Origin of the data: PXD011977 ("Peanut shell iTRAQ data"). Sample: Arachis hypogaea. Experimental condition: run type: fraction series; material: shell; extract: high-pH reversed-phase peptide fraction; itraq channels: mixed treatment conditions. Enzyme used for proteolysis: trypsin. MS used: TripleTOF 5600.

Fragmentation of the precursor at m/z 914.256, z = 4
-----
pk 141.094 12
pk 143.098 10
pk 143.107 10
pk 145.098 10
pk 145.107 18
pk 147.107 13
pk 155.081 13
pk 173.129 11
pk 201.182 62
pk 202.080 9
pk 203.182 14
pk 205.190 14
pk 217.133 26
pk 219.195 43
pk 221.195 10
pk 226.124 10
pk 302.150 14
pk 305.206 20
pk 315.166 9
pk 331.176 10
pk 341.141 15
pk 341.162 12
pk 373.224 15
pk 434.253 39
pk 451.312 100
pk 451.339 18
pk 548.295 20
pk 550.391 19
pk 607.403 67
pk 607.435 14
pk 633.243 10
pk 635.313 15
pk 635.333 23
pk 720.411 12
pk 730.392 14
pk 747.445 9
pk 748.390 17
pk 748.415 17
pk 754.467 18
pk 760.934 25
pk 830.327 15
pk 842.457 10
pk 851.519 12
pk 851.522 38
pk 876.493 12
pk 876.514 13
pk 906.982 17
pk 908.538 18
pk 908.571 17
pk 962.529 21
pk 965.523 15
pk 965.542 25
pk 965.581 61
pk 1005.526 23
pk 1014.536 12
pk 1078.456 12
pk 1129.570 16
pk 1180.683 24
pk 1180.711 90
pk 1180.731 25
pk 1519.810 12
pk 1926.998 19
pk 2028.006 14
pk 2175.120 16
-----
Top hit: (itraq8)-ENSLK(itraq8)PQDYEGGTFTVSNLGGPFGVK(itraq8)
Confidence: 99%
PTMs: an iTRAQ 8-plex tag on the N-terminus, an iTRAQ 8-plex tag on K5 and an iTRAQ 8-plex tag on K26 | Theoretical neutral mass: 3652.9505 Da | Observed mass: 3652.995 Da | Order not shown by the fragments: P6-D8, T15-L19
Peak identities: {"y1": 451.312, "b5": 1180.711, "y3": 607.403, "y7": 965.581, "b1": 434.253, "y5": 851.522, "b8 2+": 760.934, "b13-H2O 2+": 1005.526, "b3": 635.333, "b2": 548.295, "y2": 550.391, "b12": 1926.998, "y6": 908.538, "y4": 754.467, "b4": 748.415, "b10 2+": 906.982, "b14": 2175.120, "b15-H2O 2+": 1129.570, "b4-H2O": 730.392, "GPF internal": 302.150, "GP internal": 155.081, "b13 2+": 1014.536, "b9 2+": 842.457, "NSL internal": 315.166, "NS internal": 202.080}